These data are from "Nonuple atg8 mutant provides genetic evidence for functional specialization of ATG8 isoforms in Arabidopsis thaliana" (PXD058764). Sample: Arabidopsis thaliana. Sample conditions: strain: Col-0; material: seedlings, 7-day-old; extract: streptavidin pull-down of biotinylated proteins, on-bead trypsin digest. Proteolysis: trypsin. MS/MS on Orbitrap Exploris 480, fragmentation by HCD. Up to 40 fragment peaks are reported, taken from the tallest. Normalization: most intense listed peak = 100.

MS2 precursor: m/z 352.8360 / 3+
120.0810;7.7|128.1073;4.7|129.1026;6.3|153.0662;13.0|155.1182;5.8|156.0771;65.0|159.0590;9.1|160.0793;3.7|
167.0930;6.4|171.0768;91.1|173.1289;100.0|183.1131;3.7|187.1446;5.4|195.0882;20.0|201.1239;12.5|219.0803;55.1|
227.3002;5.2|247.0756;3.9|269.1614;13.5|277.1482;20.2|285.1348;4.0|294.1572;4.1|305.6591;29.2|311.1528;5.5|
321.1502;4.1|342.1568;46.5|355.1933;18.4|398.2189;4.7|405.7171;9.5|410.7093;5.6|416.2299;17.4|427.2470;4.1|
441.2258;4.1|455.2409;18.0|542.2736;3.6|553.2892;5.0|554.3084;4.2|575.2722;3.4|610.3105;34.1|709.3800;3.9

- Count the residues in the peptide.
  The peptide is 9 residues long.

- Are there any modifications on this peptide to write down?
  None.

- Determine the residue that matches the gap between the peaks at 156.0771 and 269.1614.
  With a residue mass of 113.0841, leucine or isoleucine (L/I) matches the gap of 113.0843.

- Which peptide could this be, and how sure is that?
  DMTVGHFIH (99%)

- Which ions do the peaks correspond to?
  y1 156.0771
y2 269.1614
y3 416.2299
y4 553.2892
y4++ 277.1482
y5 610.3105
y5++ 305.6591
y6 709.3800
y6++ 355.1933
y7++ 405.7171
b2 247.0756
y3-H2O 398.2189
a2 219.0803
internal-GH-CO 167.0930
internal-TV-CO 173.1289
internal-TV-H2O 183.1131
internal-GH 195.0882
internal-TV 201.1239
internal-HF 285.1348
internal-VGH 294.1572
internal-GHF 342.1568
internal-VGHF 441.2258
internal-GHFI 455.2409
imm F 120.0810

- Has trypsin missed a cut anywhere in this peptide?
  No missed cleavages.

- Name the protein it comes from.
  Autophagy-related protein 8h (ATG8H, Q8S925), residues 57 to 65; it is shared, with other genes numbering 1.